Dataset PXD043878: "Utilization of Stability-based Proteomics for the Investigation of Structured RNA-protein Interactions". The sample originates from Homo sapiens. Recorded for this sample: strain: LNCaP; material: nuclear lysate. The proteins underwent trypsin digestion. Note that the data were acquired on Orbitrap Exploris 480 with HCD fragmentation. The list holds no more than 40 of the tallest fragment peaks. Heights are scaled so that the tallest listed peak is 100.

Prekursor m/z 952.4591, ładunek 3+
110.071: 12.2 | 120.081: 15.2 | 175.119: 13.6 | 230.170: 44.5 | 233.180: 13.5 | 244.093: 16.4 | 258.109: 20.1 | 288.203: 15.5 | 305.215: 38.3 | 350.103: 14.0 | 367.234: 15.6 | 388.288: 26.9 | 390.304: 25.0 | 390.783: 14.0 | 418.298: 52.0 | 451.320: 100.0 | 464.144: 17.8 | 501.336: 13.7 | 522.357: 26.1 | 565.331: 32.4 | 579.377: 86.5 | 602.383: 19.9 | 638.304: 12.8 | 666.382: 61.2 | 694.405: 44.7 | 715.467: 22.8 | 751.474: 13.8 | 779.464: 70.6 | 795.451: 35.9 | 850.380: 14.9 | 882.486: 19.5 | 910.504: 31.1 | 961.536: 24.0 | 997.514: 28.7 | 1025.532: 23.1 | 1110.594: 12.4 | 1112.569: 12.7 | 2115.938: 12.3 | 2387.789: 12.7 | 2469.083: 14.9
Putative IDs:
* [+304.2071]-LM[+15.9949]TIMDSM[+15.9949]NDQELDSTDGAK[+304.2071] [very high]
Mods: a TMTpro tag on the N-terminus, oxidation on M2, oxidation on M8 and a TMTpro tag on K20
Chemical formula: C104[13C]14H197N25[15N]4O45S3
Calculated mass: 2854.3532 Da
Intensity explained: 78%
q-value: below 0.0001
Order not fixed by the main ion series: M8-E12
Fragment annotation:
| m/z | ion |
|---|---|
| 451.32 | y1 |
| 522.36 | y2 |
| 579.38 | y3 |
| 694.41 | y4 |
| 795.45 | y5 |
| 882.49 | y6 |
| 997.51 | y7 |
| 1110.59 | y8 |
| 418.30 | b1 |
| 565.33 | b2 |
| 666.38 | b3 |
| 779.46 | b4 |
| 910.50 | b5 |
| 1025.53 | b6 |
| 1112.57 | b7 |
| 501.34 | b2-CH4SO |
| 602.38 | b3-CH4SO |
| 715.47 | b4-CH4SO |
| 961.54 | b6-CH4SO |
| 390.30 | a1 |
| 751.47 | a4 |
| 244.09 | int(DQ) |
| 258.11 | int(QE) |
| 350.10 | int(DSM[+15.9949]) |
| 464.14 | int(DSM[+15.9949]N) |
| 305.22 | whole tag |